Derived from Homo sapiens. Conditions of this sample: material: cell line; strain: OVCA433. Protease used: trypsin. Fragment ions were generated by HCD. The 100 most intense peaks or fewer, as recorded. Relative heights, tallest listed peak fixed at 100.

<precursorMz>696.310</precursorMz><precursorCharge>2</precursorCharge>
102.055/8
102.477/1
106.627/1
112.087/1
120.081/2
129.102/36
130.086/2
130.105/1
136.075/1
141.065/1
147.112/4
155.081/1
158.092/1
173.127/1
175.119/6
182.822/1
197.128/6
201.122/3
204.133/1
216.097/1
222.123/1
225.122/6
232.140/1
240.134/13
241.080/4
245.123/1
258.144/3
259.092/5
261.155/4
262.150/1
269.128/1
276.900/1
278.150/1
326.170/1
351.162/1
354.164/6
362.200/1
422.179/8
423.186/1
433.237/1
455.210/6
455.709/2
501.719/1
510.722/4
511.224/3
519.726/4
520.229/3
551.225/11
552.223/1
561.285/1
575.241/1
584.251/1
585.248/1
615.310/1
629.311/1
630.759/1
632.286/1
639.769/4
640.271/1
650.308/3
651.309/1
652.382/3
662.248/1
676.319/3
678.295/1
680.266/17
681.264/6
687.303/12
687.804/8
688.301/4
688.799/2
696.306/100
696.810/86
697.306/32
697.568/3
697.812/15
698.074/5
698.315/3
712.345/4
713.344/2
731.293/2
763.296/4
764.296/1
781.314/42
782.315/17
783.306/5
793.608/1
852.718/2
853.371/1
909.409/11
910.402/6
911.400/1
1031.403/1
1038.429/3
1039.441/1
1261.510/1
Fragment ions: y(1) (175.119), y(2) (262.150), y(3) (422.179), y(4) (551.225), y(5) (680.266), y(6) (781.314), y(7) (909.409), y(7)²⁺ (455.210), y(8)²⁺ (519.726), y(9)²⁺ (584.251), b(2) (225.122), b(3) (354.164), b(6) (712.345), y(1)-NH3 (158.092), y(2)-NH3 (245.123), y(5)-H2O (662.248), y(6)-H2O (763.296), y(8)-H2O²⁺ (510.722), y(9)-H2O²⁺ (575.241), y(10)-NH3²⁺ (632.286), a(2) (197.128), a(3) (326.170), p-H2O²⁺ (687.303), p²⁺ (696.306), int. EK-H2O (240.134), int. EE-H2O (241.080), int. EK (258.144), int. EE (259.092), immonium E (102.055), immonium R-NH3 (112.087), y(3) isotope (423.186), y(7)²⁺ isotope (455.709), y(8)-H2O²⁺ isotope (511.224), y(8)²⁺ isotope (520.229), y(5) isotope (681.264), p-H2O²⁺ isotope (687.804), p-H2O²⁺ 2nd isotope (688.301), p-H2O²⁺ 3rd isotope (688.799), p²⁺ isotope (696.810), p²⁺ 2nd isotope (697.306), p²⁺ 3rd isotope (697.812), b(6) isotope (713.344), y(6)-H2O isotope (764.296), y(6) isotope (782.315)
Putative peptide: (pyro)-QLEEKTEEC(cam)SR
Confidence in the match: very strong
PTMs: cyclisation to pyroglutamate on the N-terminus and carbamidomethylation on C9
Calculated mass: 1390.6035 Da
Bonds covered: 9 of 10
Source protein: Cingulin (CGN, Q9P2M7)
Species: Homo sapiens
Measured neutral mass: 1390.605 Da
Residues whose order the peaks leave open: Q1-L2